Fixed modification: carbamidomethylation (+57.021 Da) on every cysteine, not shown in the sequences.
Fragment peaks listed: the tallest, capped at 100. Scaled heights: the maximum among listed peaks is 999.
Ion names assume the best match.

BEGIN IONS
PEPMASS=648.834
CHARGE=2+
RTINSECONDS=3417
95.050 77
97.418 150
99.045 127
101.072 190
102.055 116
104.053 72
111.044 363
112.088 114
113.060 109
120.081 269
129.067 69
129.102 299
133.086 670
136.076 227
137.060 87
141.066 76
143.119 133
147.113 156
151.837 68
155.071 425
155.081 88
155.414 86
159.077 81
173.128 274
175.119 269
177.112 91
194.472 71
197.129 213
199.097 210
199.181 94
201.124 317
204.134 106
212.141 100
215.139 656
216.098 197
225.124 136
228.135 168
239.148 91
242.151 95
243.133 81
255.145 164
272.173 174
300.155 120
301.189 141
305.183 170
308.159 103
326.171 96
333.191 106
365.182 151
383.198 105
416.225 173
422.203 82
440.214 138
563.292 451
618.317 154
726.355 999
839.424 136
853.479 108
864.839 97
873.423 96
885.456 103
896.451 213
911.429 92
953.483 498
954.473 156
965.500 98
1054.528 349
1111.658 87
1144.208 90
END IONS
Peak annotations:
mz,ion
175.119,y1
272.173,y2
416.225,y4
563.292,y5
726.355,y6
896.451,y8
953.483,y9
1054.528,y10
243.133,b2
255.145,y2-NH3
225.124,b2-H2O
326.171,b3-H2O
440.214,b5-H2O
102.055,a1
215.139,a2
141.066,internal TG-H2O
159.077,internal TG
216.098,internal TGG
228.135,internal GGI
112.088,imm R-NH3
120.081,imm F
136.076,imm Y
Match: ELTGGIYFGSPR
Match probability: 99%
Matched intensity: 45%
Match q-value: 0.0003
Observed mass: 1295.653 Da
Residues whose order the peaks leave open: E1-L2, G5-I6, G9-S10

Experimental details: The protease here was trypsin. How were the spectra acquired? On Q Exactive, using HCD.